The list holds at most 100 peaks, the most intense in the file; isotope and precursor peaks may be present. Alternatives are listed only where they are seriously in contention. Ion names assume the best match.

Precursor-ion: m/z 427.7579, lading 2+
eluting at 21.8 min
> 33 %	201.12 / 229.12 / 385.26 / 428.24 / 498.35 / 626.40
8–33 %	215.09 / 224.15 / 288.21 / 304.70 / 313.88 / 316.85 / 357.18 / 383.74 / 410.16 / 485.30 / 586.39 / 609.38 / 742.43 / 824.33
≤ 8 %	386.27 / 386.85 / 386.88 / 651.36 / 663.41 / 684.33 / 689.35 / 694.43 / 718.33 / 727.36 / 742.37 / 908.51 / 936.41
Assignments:
201.12 a2
229.12 b2
357.18 b3
385.26 y3
498.35 y4
609.38 y5-NH3
626.40 y5
Putative peptide: DLQLPIR (0.85) or something unlisted (0.15)
Molecular formula: C38H67N11O11
Precursor mass error: -1.1 ppm
Share of listed intensity explained: 58%
Backbone bonds with an ion: 3 of 6
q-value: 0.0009
Measured neutral mass: 853.501 Da
Residues the ladder does not order: D1-L2, P5-R7

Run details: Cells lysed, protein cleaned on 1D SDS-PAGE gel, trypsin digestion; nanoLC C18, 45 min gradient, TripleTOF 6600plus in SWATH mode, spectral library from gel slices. Conditions of this sample: organism: Schwanniomyces etchellsii; strain: CECT 11406; material: yeast cells. Peptides were generated by digestion with trypsin. Spectra were acquired on TripleTOF 6600+.